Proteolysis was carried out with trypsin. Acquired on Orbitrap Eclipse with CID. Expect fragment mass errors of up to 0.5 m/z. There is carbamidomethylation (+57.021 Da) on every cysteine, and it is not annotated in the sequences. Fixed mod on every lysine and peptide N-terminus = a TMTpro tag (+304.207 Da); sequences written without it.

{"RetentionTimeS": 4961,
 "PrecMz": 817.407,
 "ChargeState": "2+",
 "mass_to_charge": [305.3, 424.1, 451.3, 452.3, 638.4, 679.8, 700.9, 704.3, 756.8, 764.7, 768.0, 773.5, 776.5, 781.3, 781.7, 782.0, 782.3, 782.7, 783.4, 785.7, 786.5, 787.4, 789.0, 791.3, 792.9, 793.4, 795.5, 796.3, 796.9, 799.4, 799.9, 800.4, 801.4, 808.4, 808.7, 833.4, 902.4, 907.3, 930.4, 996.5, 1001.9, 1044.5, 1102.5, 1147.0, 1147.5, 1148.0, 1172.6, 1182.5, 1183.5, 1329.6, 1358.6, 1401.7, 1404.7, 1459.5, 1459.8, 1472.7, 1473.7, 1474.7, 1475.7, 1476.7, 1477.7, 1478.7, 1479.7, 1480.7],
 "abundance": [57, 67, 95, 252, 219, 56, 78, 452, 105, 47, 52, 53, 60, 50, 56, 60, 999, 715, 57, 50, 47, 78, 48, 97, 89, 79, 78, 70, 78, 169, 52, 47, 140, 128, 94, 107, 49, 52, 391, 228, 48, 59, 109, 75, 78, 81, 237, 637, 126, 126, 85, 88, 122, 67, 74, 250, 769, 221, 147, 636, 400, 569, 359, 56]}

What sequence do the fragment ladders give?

The neutral mass of the precursor (m/z 817.407, 2+) is 1632.799 Da.

y ladder, starting at 19.018 for water plus a proton, read from the C-terminus:
y 704.3: +685.3 = a gap, left open
y 833.4: +129.1 = E
y 996.5: +163.1 = Y
y 1182.5: +186.0 = W
Subtracting the last y ion from MH+: 451.3 = F with the terminal +304.21

b-ion series, N-terminus onward, starting at 1.007 (a proton):
b1 452.3: +451.3 = F with the terminal +304.21
b2 638.4: +186.1 = W
b3 801.4: +163.0 = Y
b4 930.4: +129.0 = E
b 1044.5: +114.1 = tentatively N, or G + G
b 1172.6: +128.1 = Q
b 1358.6: +186.0 = W
b 1459.8: +101.2 = T
How far from the last b ion to MH+ minus water? 156.0 = R

Putting the steps together: FWYE[114.1 Da]QWTR. This is not a full sequence.

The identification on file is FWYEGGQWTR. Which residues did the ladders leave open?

114.1 = GG (calculated 114.043)
Whole peptide: calculated 1632.801 Da, measured 1632.799.

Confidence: almost certain
Peak identities:
424.1  a_1
452.3  b_1
638.4  b_2
704.3  y_6
773.5  a_3
801.4  b_3
808.4  prec-H2O++
833.4  y_7
902.4  a_4
930.4  b_4
996.5  y_8
1044.5  b_6
1172.6  b_7
1182.5  y_9
1183.5  y_9 13C
1358.6  b_8
1459.8  b_9